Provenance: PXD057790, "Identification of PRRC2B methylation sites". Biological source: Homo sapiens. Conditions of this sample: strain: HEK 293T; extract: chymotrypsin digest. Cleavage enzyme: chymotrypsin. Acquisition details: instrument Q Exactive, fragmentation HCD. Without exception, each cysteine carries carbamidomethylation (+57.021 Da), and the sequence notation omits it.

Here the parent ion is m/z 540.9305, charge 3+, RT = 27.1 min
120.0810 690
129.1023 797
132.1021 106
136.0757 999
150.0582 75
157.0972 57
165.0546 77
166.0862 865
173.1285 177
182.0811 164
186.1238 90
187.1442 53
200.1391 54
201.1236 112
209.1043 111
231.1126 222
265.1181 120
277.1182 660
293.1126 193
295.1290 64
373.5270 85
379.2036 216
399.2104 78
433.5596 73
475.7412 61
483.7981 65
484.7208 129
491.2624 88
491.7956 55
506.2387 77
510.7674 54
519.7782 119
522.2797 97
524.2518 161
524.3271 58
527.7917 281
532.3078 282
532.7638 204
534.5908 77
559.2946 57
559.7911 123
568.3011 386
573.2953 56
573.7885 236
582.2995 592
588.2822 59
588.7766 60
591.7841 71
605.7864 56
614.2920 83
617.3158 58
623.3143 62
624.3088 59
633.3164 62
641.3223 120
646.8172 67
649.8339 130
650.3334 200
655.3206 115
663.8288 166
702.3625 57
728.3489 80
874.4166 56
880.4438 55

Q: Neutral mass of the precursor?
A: Mass (neutral) 1619.770 Da, computed as (m/z − 1.00728) × 3.

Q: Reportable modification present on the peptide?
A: The answer is no.

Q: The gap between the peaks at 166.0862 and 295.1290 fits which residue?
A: The separation is 129.0428, consistent with glutamate (E) at residue mass 129.0426.

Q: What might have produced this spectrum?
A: KAQGHGAKGDNVYEF
Match confidence: 99%

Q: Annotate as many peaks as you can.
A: 120.0810: imm(F), 136.0757: imm(Y), 166.0862: y1, 186.1238: int KG, 200.1391: b2, 265.1181: int YE-CO, 277.1182: y2-H2O, 293.1126: int YE, 295.1290: y2, 475.7412: b10++, 522.2797: b5, 524.2518: b11-NH3++, 532.7638: b11++, 573.2953: b12-H2O++, 573.7885: b12-NH3++, 582.2995: b12++, 633.3164: b7-NH3, 650.3334: b7, 655.3206: b13-NH3++, 663.8288: b13++, 728.3489: b14++

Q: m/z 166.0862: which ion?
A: You are looking at y1 at m/z 166.0862, which corresponds to the last residue (F), charge 1+.